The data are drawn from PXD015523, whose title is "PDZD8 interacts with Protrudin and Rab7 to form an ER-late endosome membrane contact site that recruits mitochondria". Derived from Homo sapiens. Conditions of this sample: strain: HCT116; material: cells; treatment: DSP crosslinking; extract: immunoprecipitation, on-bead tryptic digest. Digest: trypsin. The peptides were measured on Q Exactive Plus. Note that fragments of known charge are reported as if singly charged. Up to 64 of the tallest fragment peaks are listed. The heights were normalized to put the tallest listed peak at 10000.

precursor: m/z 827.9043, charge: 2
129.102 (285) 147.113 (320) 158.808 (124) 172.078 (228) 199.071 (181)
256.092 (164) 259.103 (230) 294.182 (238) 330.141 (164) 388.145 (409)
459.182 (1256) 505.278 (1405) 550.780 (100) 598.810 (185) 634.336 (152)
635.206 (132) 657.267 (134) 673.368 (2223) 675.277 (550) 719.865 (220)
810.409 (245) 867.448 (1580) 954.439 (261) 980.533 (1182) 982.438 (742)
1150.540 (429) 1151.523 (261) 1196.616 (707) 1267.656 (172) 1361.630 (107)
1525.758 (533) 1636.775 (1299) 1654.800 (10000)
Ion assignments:
| m/z | ion |
|---|---|
| 129.102 | y1-18 |
| 147.113 | y1 |
| 294.182 | y2 |
| 505.278 | y4 |
| 657.267 | b7-18 |
| 673.368 | y6 |
| 675.277 | b7 |
| 867.448 | y8 |
| 980.533 | y9 |
| 982.438 | b10 |
| 1150.540 | b12 |
| 1361.630 | b14 |
| 1654.800 | parent |
Possible peptides:
  M[Oxidation]SSGN[Ammonia-loss]AKIGHPAPNFK (0.30)
Precursor neutral mass: 1653.794 Da